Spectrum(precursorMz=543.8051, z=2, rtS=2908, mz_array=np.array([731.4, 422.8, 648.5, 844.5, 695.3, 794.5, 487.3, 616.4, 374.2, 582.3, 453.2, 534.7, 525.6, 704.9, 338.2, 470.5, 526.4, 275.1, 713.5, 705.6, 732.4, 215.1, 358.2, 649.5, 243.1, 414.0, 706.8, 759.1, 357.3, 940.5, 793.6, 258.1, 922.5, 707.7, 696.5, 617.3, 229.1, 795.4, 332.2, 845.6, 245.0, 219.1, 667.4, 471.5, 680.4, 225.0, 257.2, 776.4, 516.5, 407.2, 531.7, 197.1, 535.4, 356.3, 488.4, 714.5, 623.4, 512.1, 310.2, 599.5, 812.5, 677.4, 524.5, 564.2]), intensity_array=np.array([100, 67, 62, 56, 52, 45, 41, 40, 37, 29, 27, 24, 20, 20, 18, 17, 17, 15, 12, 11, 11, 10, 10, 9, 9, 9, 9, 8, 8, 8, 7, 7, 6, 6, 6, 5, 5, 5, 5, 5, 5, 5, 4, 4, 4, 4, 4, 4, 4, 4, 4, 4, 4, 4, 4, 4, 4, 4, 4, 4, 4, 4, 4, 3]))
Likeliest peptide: EILDEIVQK
Confidence: 99%
Chemical formula: C48H83N11O17
Calculated monoisotopic mass: 1085.5968 Da
Precursor mass error: -1.1 ppm
Share of listed intensity explained: 68%
Precursor neutral mass: 1085.596 Da
Fragment annotation: 275.1 is y2+; 374.2 is y3+; 487.3 is y4+; 616.4 is y5+; 731.4 is y6+; 844.5 is y7+; 422.8 is y7++; 243.1 is b2+; 713.5 is b6+; 812.5 is b7+; 257.2 is y2-H2O+; 258.1 is y2-NH3+; 414.0 is y7-H2O++; 338.2 is b3-H2O+; 453.2 is b4-H2O+; 582.3 is b5-H2O+; 695.3 is b6-H2O+; 794.5 is b7-H2O+; 922.5 is b8-H2O+; 215.1 is a2+; 534.7 is precursor-H2O++; 488.4 is y4+ iso1; 617.3 is y5+ iso1; 696.5 is b6-H2O+ iso1; 714.5 is b6+ iso1; 732.4 is y6+ iso1; 795.4 is b7-H2O+ iso1; 845.6 is y7+ iso1

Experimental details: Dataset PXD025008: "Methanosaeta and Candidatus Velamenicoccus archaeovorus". Conditions of this sample: run type: fraction series; organism: Methanosaeta and Candidatus Velamenicoccus archaeovorus (enrichment culture); material: cells; medium: methanogenic medium with limonene as carbon source; fraction: gel slice 10. The protease used was trypsin. Spectra were recorded on LTQ Orbitrap Velos using CID fragmentation. Fragment masses are of low resolution, good to about 0.5 m/z.